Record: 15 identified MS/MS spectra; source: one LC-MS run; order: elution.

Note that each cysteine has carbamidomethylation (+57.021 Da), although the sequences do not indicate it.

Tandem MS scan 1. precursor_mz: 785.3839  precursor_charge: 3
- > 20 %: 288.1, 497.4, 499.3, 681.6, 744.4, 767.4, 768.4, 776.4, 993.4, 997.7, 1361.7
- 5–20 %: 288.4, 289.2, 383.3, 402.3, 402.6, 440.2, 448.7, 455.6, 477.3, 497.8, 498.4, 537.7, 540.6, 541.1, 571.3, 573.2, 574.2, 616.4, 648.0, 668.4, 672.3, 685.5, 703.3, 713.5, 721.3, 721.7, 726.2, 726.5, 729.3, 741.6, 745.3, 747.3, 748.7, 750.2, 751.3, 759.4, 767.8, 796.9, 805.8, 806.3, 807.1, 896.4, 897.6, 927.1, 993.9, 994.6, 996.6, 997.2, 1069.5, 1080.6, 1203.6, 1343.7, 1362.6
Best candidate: TASGGQGGGAPPPPAASPPPQAQAER - good, 90%
Mods: none
Explained intensity: 36%
Organism: Prymnesium parvum
Neutral mass: 2353.130 Da
Fragment ions:
896.4 → y8
993.4 → y9 +P
497.4 → y9++
1080.6 → y10 +S
805.8 → y16++
927.1 → y20++
616.4 → b8
744.4 → b10 +GA
1203.6 → b15
1361.7 → b17 +AS
681.6 → b17++
748.7 → y15-H2O++
726.5 → b10-H2O
1343.7 → b17-H2O
745.3 → b10 13C
897.6 → y8 13C
1362.6 → b17 13C

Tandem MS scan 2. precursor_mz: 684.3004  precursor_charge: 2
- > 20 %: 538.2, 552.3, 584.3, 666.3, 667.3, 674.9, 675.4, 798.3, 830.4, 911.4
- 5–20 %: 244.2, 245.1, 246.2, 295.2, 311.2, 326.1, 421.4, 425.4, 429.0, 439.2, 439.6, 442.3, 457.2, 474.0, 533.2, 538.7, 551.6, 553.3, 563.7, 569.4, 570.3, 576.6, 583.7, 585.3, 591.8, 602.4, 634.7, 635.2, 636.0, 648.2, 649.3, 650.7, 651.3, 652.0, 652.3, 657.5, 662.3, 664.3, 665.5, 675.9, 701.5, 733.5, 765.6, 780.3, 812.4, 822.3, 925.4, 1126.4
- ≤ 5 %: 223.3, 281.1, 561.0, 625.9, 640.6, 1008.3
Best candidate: EAGAQLMEPM[Oxidation]M[Oxidation]K - good, 90%
Mods: oxidation on M10 and oxidation on M11
Explained intensity: 52%
Organism: Prymnesium parvum
Neutral mass: 1366.586 Da
Fragment ions:
538.2 → y4
667.3 → y5 +E
798.3 → y6 +M
911.4 → y7 +L
584.3 → y10++ +GAQ
457.2 → b5
570.3 → b6 +L
830.4 → b8 +ME
649.3 → y5-H2O
780.3 → y6-H2O
311.2 → b4-H2O
439.2 → b5-H2O
552.3 → b6-H2O
812.4 → b8-H2O
674.9 → p-H2O++

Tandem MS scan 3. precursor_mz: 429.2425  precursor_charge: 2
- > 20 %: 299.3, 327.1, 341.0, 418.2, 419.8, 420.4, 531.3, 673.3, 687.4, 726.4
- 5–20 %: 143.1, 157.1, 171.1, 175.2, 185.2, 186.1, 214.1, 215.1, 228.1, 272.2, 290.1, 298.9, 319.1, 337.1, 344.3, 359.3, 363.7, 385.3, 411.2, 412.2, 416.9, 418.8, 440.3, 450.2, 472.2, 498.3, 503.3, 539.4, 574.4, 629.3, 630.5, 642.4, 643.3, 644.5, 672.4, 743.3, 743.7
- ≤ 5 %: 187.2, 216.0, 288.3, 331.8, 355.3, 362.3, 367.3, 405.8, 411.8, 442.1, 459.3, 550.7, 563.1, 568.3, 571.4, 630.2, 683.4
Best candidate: GLGVLQDR - firm, 99%
Mods: none
Explained intensity: 44%
Organism: Prymnesium parvum
Neutral mass: 856.470 Da
Fragment ions:
175.2 → y1 +R
290.1 → y2 +D
418.2 → y3 +Q
531.3 → y4 +L
687.4 → y6 +GV
344.3 → y6++
171.1 → b2 +GL
228.1 → b3 +G
327.1 → b4 +V
440.3 → b5 +L
568.3 → b6 +Q
683.4 → b7 +D
157.1 → y1-H2O
272.2 → y2-H2O
143.1 → a2
420.4 → p-H2O++

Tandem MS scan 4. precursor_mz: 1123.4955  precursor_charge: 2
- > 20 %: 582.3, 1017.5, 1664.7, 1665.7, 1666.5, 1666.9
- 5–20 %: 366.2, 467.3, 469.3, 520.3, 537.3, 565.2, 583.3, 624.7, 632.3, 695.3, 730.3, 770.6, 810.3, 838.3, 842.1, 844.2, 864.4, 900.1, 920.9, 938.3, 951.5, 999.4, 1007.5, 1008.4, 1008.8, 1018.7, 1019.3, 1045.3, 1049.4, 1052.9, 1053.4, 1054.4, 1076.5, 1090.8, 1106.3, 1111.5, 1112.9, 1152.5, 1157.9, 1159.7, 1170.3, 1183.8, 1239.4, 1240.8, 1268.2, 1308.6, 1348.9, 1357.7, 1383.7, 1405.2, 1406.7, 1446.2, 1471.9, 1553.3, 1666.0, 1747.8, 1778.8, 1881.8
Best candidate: AAAPSALPADAAEGDGADASSMGSR - good, 90%
Mods: none
Explained intensity: 25%
Organism: Prymnesium parvum
Neutral mass: 2244.976 Da
Fragment ions:
537.3 → y5
695.3 → y7 +AS
810.3 → y8 +D
938.3 → y10 +GA
1053.4 → y11 +D
1239.4 → y13 +EG
1664.7 → y18
1052.9 → y23++
469.3 → b6
582.3 → b7 +L
1007.5 → b12
1308.6 → b15 +EGD
864.4 → y9-NH3
1778.8 → b21-H2O
583.3 → b7 13C

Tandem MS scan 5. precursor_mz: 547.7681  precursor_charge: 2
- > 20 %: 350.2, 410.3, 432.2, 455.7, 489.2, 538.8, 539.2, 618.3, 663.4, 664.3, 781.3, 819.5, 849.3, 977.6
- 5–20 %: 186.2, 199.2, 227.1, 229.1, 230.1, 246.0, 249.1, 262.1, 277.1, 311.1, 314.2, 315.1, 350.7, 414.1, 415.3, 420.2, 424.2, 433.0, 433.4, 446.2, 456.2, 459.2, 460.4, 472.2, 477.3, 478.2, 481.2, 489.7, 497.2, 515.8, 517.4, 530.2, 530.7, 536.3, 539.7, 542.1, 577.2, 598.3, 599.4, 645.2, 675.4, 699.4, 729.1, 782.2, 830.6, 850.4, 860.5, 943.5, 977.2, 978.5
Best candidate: LLSYGEGEQV - firm, 99%
Mods: none
Explained intensity: 48%
Organism: Prymnesium parvum
Neutral mass: 1093.522 Da
Fragment ions:
246.0 → y2 +QV
432.2 → y4 +GE
618.3 → y6 +GE
781.3 → y7 +Y
227.1 → b2 +LL
314.2 → b3 +S
477.3 → b4 +Y
663.4 → b6 +GE
849.3 → b8 +GE
977.6 → b9 +Q
229.1 → y2-NH3
459.2 → b4-H2O
645.2 → b6-H2O
199.2 → a2
538.8 → p-H2O++
664.3 → b6 13C
782.2 → y7 13C
850.4 → b8 13C
978.5 → b9 13C

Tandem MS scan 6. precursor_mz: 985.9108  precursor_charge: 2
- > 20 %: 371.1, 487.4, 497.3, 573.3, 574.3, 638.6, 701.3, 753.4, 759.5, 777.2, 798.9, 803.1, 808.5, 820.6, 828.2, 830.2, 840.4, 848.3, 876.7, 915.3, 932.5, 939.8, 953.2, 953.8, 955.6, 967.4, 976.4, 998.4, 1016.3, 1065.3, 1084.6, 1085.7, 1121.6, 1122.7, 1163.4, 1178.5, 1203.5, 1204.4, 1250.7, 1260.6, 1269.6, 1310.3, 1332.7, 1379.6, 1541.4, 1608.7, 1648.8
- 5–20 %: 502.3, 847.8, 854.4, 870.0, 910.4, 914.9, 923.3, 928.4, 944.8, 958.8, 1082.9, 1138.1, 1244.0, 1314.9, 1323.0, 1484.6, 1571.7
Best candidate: EAAQDADDAEFSFSPGGEK - good, 90%
Mods: none
Explained intensity: 37%
Organism: Prymnesium parvum
Neutral mass: 1969.807 Da
Fragment ions:
487.4 → y5
574.3 → y6 +S
808.5 → y8 +SF
955.6 → y9 +F
1084.6 → y10 +E
1571.7 → y15
701.3 → b7
1016.3 → b10 +DAE
1163.4 → b11 +F
1250.7 → b12 +S
1484.6 → b14 +FS
497.3 → b5-H2O
998.4 → b10-H2O
1379.6 → b13-H2O
976.4 → p-H2O++
1085.7 → y10 13C

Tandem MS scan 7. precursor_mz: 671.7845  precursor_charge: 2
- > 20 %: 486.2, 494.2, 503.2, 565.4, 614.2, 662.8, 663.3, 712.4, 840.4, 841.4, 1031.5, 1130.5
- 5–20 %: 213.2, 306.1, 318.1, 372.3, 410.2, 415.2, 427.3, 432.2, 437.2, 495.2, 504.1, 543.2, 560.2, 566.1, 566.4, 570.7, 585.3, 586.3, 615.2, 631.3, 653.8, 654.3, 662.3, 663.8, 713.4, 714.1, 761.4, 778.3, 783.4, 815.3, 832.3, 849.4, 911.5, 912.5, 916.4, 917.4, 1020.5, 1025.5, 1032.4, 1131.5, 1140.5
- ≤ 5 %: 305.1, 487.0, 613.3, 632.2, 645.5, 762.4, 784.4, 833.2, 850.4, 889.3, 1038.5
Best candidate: MADNAGAFAGMMR - firm, 99%
Mods: none
Explained intensity: 72%
Organism: Prymnesium parvum
Neutral mass: 1341.554 Da
Fragment ions:
306.1 → y2 +MR
437.2 → y3 +M
494.2 → y4 +G
565.4 → y5 +A
712.4 → y6 +F
783.4 → y7 +A
840.4 → y8 +G
911.5 → y9 +A
1025.5 → y10 +N
1140.5 → y11 +D
318.1 → b3 +MAD
432.2 → b4 +N
503.2 → b5 +A
560.2 → b6 +G
631.3 → b7 +A
778.3 → b8 +F
849.4 → b9 +A
415.2 → b4-NH3
486.2 → b5-NH3
543.2 → b6-NH3
613.3 → b7-H2O
614.2 → b7-NH3
761.4 → b8-NH3
832.3 → b9-NH3
889.3 → b10-NH3
1020.5 → b11-NH3
662.8 → p-H2O++
487.0 → b5-NH3 13C
495.2 → y4 13C
504.1 → b5 13C
615.2 → b7-NH3 13C
632.2 → b7 13C
713.4 → y6 13C
762.4 → b8-NH3 13C
784.4 → y7 13C
833.2 → b9-NH3 13C
841.4 → y8 13C
850.4 → b9 13C
912.5 → y9 13C

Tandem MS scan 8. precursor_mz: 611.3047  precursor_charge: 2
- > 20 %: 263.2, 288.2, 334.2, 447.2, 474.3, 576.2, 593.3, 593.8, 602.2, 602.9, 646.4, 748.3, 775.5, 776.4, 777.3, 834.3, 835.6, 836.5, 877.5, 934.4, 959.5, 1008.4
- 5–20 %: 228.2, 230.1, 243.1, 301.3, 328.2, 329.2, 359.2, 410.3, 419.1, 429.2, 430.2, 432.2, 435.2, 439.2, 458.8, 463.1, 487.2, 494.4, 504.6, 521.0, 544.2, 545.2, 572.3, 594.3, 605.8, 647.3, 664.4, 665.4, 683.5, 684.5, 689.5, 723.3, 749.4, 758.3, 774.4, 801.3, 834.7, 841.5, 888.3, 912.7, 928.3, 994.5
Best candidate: FDALETAADLR - firm, 99%
Mods: none
Explained intensity: 42%
Organism: Prymnesium parvum
Neutral mass: 1220.595 Da
Fragment ions:
288.2 → y2 +LR
474.3 → y4 +AD
646.4 → y6 +TA
775.5 → y7 +E
959.5 → y9 +AL
263.2 → b2 +FD
334.2 → b3 +A
447.2 → b4 +L
576.2 → b5 +E
748.3 → b7 +TA
934.4 → b9 +AD
429.2 → b4-H2O
801.3 → b8-H2O
602.2 → p-H2O++
647.3 → y6 13C
749.4 → b7 13C
776.4 → y7 13C

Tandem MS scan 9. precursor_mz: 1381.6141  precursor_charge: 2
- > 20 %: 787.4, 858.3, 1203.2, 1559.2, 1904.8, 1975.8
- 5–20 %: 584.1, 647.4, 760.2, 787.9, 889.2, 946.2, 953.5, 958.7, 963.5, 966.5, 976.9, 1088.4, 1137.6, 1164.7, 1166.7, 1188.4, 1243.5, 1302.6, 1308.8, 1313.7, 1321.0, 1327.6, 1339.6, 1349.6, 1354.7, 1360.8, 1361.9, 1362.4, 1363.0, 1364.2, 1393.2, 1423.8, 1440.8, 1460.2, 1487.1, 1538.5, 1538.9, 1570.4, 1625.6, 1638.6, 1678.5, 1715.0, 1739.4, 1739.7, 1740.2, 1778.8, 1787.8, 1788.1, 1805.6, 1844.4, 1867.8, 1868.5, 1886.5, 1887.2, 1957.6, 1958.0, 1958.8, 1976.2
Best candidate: IYGELVGYGANSDGYDMVAPSGEGGQR - good, 90%
Mods: none
Explained intensity: 49%
Organism: Prymnesium parvum
Neutral mass: 2761.214 Da
Fragment ions:
787.4 → y8
858.3 → y9 +A
1088.4 → y11 +MV
1423.8 → y14 +GYD
1538.9 → y15 +D
1625.6 → y16 +S
1739.7 → y17 +N
1867.8 → y19 +GA
1243.5 → y25++
1137.6 → b11
1339.6 → b13 +SD
1805.6 → b17
1904.8 → b18 +V
1975.8 → b19 +A
1349.6 → y13-NH3
1787.8 → b17-H2O
1958.0 → b19-H2O
647.4 → a6

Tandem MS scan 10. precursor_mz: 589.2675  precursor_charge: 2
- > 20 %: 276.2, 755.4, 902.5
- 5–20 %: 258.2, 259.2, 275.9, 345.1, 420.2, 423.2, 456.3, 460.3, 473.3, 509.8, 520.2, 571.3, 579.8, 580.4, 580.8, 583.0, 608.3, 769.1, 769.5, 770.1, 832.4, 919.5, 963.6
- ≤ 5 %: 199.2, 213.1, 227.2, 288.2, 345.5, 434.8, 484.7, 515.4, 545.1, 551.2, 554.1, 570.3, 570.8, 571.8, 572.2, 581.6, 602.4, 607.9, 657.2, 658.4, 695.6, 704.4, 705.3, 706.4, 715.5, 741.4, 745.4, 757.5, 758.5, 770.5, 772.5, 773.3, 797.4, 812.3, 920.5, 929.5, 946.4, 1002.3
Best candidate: FQFFGMDASK - firm, 99%
Mods: none
Explained intensity: 49%
Organism: Prymnesium parvum
Neutral mass: 1176.520 Da
Fragment ions:
420.2 → y4
608.3 → y6 +GM
755.4 → y7 +F
902.5 → y8 +F
276.2 → b2 +FQ
423.2 → b3 +F
570.3 → b4 +F
288.2 → y3-NH3
258.2 → b2-H2O
259.2 → b2-NH3
741.4 → b6-NH3
580.4 → p-H2O++

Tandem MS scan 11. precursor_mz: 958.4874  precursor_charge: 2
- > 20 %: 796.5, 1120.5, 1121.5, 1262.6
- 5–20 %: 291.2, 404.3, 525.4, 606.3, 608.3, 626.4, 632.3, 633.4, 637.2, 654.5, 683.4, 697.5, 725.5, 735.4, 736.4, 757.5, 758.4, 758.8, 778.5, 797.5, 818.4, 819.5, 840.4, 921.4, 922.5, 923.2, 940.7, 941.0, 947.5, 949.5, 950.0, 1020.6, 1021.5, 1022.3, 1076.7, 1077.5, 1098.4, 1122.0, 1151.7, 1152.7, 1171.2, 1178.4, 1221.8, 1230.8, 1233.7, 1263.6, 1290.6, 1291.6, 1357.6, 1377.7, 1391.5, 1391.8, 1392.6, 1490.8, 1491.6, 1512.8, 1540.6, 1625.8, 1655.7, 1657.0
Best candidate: LAGAIVTGLPADDFEAAER - good, 90%
Mods: none
Explained intensity: 44%
Organism: Prymnesium parvum
Neutral mass: 1914.960 Da
Fragment ions:
1120.5 → y10
1233.7 → y11 +L
1290.6 → y12 +G
1391.8 → y13 +T
1490.8 → y14 +V
525.4 → b6
626.4 → b7 +T
683.4 → b8 +G
796.5 → b9 +L
1657.0 → y16-H2O
608.3 → b7-H2O
778.5 → b9-H2O
949.5 → p-H2O++
797.5 → b9 13C
1121.5 → y10 13C
1291.6 → y12 13C
1392.6 → y13 13C

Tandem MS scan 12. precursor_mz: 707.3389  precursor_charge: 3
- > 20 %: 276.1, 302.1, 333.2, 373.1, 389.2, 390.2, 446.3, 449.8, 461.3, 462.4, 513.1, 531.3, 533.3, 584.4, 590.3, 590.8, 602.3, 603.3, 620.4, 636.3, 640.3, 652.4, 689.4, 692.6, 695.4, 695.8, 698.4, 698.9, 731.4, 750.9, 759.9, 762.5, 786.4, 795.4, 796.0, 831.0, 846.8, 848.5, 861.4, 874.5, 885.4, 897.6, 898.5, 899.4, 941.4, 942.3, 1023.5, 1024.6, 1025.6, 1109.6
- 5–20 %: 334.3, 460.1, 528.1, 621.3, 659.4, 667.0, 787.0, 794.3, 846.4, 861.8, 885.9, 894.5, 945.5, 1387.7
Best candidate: DDAASAAEPLPAYDLSSLGTR - firm, 99%
Mods: none
Explained intensity: 50%
Neutral mass: 2118.995 Da
Fragment ions:
276.1 → y2 +TR
333.2 → y3 +G
446.3 → y4 +L
533.3 → y5 +S
620.4 → y6 +S
848.5 → y8 +DL
590.3 → y11++ +PAY
695.4 → y13++ +PL
759.9 → y14++ +E
795.4 → y15++ +A
831.0 → y16++ +A
874.5 → y17++ +S
945.5 → y19++ +AA
302.1 → b3 +DDA
373.1 → b4 +A
460.1 → b5 +S
531.3 → b6 +A
602.3 → b7 +A
731.4 → b8 +E
941.4 → b10 +PL
1109.6 → b12 +PA
1387.7 → b14 +YD
750.9 → b15++ +L
794.3 → b16++ +S
894.5 → b18++ +SL
885.4 → b18-H2O++
603.3 → b7 13C
621.3 → y6 13C
942.3 → b10 13C

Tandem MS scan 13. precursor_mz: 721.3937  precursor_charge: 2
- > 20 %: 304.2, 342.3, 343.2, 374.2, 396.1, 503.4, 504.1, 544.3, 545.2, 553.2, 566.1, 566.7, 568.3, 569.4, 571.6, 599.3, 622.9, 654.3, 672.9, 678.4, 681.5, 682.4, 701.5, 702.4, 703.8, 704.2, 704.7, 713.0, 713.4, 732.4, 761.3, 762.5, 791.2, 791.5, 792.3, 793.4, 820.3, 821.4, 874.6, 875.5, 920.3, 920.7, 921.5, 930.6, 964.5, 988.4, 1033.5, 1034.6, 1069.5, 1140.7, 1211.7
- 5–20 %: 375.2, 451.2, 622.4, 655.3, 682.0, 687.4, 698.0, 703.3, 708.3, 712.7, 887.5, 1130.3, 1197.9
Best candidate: LLDLLLEEEAAGR - good, 90%
Mods: none
Explained intensity: 14%
Organism: Prymnesium parvum
Neutral mass: 1440.773 Da
Fragment ions:
374.2 → y4
503.4 → y5 +E
761.3 → y7 +EE
874.6 → y8 +L
342.3 → b3 +LLD
568.3 → b5 +LL
681.5 → b6 +L
712.7 → p-H2O++
762.5 → y7 13C

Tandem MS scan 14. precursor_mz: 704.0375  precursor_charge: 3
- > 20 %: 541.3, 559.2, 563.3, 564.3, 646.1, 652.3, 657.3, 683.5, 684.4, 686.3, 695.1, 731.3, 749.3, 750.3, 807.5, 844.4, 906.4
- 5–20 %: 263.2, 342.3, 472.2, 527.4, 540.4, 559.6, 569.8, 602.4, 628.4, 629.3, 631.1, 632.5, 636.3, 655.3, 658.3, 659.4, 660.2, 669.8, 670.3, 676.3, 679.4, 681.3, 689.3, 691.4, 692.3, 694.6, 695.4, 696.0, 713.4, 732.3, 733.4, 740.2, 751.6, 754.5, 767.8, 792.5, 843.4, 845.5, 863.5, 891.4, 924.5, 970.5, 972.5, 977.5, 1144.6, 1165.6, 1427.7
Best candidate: GVPAFCVLQDPTAAPVLQAR - good, 90%
Mods: only the fixed ones
Explained intensity: 28%
Organism: Prymnesium parvum
Neutral mass: 2109.091 Da
Fragment ions:
683.5 → y6
342.3 → y6++
569.8 → y11++
740.2 → y14++ +VLQ
977.5 → y18++
472.2 → b5
731.3 → b7 +CV
844.4 → b8 +L
972.5 → b9 +Q
1427.7 → b14
807.5 → y8-H2O
669.8 → b13-H2O++
684.4 → y6 13C
732.3 → b7 13C
845.5 → b8 13C

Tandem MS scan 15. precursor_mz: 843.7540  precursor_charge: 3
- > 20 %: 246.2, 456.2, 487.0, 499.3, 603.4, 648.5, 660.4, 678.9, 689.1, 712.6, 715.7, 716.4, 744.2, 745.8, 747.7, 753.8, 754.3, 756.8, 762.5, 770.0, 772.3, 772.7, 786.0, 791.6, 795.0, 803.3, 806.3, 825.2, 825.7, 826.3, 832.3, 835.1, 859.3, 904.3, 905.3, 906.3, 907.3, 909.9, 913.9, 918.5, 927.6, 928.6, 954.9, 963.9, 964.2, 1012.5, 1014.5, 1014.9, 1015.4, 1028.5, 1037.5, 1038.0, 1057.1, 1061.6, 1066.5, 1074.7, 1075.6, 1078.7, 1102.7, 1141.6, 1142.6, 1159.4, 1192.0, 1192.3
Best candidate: AAMMGITGMVAHNAVGVDSLFPIVQ - firm, 99%
Mods: none
Explained intensity: 28%
Organism: Prymnesium parvum
Neutral mass: 2528.240 Da
Fragment ions:
246.2 → y2 +VQ
456.2 → y4 +PI
603.4 → y5 +F
716.4 → y6 +L
803.3 → y7 +S
918.5 → y8 +D
1074.7 → y10 +GV
927.6 → y18++
678.9 → b14++
756.8 → b16++ +VG
806.3 → b17++ +V
963.9 → b20++ +DSL
1037.5 → b21++ +F
1142.6 → b23++ +PI
1192.0 → b24++ +V

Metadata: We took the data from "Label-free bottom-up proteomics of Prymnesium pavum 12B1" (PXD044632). Organism: Prymnesium parvum. The sample was digested using trypsin. Instrument: Orbitrap Fusion (fragmentation by CID). Fragment masses are of low resolution, good to about 0.5 m/z.